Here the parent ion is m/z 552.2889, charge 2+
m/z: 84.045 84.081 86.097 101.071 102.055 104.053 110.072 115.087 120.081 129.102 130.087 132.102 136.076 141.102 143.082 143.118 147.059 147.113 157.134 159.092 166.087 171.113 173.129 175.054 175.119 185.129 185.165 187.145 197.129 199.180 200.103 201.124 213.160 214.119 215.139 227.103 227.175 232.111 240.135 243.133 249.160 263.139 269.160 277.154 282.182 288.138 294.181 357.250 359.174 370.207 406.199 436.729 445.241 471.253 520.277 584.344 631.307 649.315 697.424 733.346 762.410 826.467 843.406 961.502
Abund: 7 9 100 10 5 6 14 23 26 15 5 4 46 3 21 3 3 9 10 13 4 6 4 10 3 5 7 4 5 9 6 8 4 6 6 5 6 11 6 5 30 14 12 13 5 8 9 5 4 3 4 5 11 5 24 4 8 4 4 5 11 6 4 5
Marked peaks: 147.113 y1, 294.181 y2, 520.277 y4, 649.315 y5, 762.410 y6, 961.502 y8, 143.082 b1, 214.119 b2, 129.102 y1-H2O, 130.087 y1-NH3, 277.154 y2-NH3, 406.199 y3-NH3, 631.307 y5-H2O, 436.729 y7-H2O++, 115.087 a1, 200.103 internal-AQ, 215.139 internal-LE-CO, 227.103 internal-EP, 243.133 internal-LE, 84.045 E-H2O immonium, 84.081 K-NH3 immonium, 86.097 L/I immonium, 101.071 Q immonium, 102.055 E immonium, 120.081 F immonium
Shortlist: {"[Carbamyl]-VAQLEPEFK": 0.90}
Mods: carbamylation on the N-terminus
Calculated monoisotopic mass: 1102.5659 Da
Precursor error: -2.4 ppm
Intensity explained: 52%
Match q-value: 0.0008
Protein match: Thioredoxin domain-containing protein (NEMVEDRAFT_v1g234225, A7RMT9)
Organism: Nematostella vectensis
Residues whose order the peaks leave open: P6-E7

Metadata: The sample was taken from Nematostella vectensis. Digestion: trypsin. Instrument | Q Exactive. Multiply charged fragments may be listed at their singly charged m/z, since the data were charge-deconvoluted.